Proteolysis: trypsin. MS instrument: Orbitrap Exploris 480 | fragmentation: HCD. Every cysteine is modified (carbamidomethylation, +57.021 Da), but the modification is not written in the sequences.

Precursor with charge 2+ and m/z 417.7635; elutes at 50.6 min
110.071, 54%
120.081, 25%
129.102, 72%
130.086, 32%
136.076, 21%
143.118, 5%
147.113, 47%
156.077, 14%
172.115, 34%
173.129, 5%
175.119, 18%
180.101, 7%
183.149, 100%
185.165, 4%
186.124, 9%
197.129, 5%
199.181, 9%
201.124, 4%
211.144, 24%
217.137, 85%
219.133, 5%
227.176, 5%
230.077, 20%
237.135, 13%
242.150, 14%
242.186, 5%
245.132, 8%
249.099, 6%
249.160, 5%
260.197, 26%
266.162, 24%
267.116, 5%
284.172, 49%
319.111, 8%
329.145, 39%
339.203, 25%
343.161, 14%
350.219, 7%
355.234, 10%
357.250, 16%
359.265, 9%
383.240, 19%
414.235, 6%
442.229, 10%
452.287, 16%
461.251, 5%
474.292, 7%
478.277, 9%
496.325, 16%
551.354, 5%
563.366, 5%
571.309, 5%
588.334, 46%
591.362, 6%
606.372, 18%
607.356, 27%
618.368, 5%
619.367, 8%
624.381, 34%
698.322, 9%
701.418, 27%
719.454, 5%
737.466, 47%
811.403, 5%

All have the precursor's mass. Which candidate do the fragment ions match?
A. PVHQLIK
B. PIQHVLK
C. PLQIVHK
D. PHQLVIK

Option C: PLQIVHK. Matched b and y fragment ions: 4 for A, 8 for B, 10 for C and 4 for D.

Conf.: 99%
Ions assigned: 110.071 [imm H], 129.102 [y1-H2O+], 130.086 [y1-NH3+], 147.113 [y1+], 183.149 [a2+], 211.144 [b2+], 237.135 [internal-VH], 242.150 [internal-LQ], 266.162 [y2-H2O+], 284.172 [y2+], 339.203 [b3+], 350.219 [internal-IVH], 355.234 [internal-LQI], 383.240 [y3+], 452.287 [b4+], 478.277 [internal-QIVH], 496.325 [y4+], 551.354 [b5+], 607.356 [y5-NH3+], 624.381 [y5+], 737.466 [y6+]